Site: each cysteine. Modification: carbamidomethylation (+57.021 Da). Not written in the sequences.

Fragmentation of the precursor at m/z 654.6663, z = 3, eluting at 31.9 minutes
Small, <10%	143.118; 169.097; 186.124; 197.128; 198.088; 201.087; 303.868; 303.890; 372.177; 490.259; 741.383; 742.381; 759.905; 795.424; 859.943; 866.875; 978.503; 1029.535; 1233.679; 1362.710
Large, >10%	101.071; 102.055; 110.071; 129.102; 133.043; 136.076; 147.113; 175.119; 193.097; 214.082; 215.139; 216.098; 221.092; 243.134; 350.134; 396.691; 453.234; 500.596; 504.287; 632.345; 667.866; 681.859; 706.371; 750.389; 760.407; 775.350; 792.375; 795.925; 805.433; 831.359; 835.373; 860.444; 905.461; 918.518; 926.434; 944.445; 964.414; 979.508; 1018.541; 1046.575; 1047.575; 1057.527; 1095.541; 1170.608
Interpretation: GYELHGSSLLICQSNKR 0.99
Mods: only the fixed ones
Molecular formula: C83H136N26O27S
Calculated mass: 1960.9789 Da
Explained intensity: 65%
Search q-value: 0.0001
Source protein: Sushi repeat-containing protein SRPX (SRPX, P78539)
Protein's organism: Homo sapiens
Stretches of unproven order: G1-Y2, G6-S8, S14-K16
Fragment ions: 175.119: y1+ +R, 504.287: y4+ +SNK, 632.345: y5+ +Q, 792.375: y6+ +C, 396.691: y6++, 905.461: y7+ +I, 453.234: y7++, 1018.541: y8+ +L, 1362.710: y12+, 681.859: y12++, 750.389: y13++ +H, 221.092: b2+ +GY, 350.134: b3+ +E, 831.359: b8+, 944.445: b9+ +L, 1057.527: b10+ +L, 1170.608: b11+ +I, 775.350: y6-NH3+, 741.383: y13-H2O++, 926.434: b9-H2O+, 193.097: a2+, 1029.535: a10+, 198.088: int(QS-H2O), 215.139: int(EL-CO), 216.098: int(QS), 243.134: int(EL), 101.071: Imm-Q, 102.055: Imm-E, 110.071: Imm-H, 133.043: Imm-C(cam), 136.076: Imm-Y

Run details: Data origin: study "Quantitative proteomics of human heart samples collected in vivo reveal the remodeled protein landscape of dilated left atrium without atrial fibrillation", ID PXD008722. Sample source (organism): Homo sapiens. The protease here was trypsin. Fragment spectra were generated by HCD and measured on Q Exactive.